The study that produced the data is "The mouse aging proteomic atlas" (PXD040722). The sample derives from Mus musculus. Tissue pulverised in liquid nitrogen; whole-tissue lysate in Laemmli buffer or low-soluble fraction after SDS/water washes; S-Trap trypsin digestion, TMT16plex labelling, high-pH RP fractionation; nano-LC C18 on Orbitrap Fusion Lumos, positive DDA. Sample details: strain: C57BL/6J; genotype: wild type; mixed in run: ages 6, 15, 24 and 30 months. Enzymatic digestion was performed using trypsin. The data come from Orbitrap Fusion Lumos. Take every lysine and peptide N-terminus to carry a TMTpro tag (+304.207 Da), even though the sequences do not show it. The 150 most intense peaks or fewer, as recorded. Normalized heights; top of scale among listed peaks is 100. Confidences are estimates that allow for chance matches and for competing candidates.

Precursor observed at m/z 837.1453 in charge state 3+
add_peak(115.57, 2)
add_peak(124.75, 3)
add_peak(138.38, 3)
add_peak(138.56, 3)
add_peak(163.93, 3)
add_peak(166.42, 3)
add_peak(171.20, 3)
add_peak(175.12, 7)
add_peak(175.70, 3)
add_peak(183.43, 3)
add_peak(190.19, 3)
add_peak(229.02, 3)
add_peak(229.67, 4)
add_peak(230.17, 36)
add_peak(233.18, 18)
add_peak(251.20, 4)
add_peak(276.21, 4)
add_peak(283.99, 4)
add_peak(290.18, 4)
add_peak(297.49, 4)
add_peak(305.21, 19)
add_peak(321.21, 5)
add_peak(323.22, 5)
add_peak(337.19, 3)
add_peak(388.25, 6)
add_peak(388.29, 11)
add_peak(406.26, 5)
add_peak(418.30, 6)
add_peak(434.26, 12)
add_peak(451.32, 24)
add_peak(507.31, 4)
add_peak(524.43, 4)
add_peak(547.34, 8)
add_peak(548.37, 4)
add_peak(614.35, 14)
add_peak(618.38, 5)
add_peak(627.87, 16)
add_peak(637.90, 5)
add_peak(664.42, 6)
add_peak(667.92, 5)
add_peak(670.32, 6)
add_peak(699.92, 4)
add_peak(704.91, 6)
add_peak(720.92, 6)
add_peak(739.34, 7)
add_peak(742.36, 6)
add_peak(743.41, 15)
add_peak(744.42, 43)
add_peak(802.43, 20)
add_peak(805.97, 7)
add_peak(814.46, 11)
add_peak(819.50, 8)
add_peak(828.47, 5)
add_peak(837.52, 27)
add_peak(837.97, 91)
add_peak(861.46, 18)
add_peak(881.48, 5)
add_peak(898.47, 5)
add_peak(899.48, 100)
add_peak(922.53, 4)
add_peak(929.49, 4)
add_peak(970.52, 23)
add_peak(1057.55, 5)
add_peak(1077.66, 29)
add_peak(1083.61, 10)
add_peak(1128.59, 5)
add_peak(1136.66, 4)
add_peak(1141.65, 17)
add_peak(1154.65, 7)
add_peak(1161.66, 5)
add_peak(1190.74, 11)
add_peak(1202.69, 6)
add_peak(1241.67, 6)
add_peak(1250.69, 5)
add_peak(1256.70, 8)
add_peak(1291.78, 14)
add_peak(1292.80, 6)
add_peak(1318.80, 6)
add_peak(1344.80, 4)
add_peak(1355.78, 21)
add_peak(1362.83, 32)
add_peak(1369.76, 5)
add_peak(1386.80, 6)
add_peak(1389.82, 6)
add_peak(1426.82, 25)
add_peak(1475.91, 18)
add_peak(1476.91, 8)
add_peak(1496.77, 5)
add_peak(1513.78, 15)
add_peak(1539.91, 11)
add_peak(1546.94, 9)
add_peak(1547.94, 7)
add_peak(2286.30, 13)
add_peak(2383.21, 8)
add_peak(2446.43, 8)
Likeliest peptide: M(+15.99)QKEITALAPSTM(+31.99)K
Probability correct: 90%
Modifications: oxidation on M1 and dioxidation on M13
Precursor mass error: +1.1 ppm
Share of listed intensity explained: 43%
Cleavages seen: 9 of 13
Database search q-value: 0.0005
Residues the ladder does not order: M1-E4, S11-T12
Fragment annotation: 899.48: y5, 1362.83: b7-CH4SO, 1077.66: b4-CH4SO, 1426.82: b7, 451.32: y1, 970.52: y6, 1355.78: b6, 802.43: y4, 305.21: tag ion, 1475.91: b8-CH4SO, 1141.65: b4, 627.87: b5 2+, 1291.78: b6-CH4SO, 614.35: y2, 1539.91: b8, 1190.74: b5-CH4SO, 1083.61: y7, 1546.94: b9-CH4SO, 1476.91: b8-CH4SO iso1, 1547.94: b9-CH4SO iso1, 1154.65: y8, 805.97: b9 2+, 704.91: b7-H2O 2+, 881.48: y5-H2O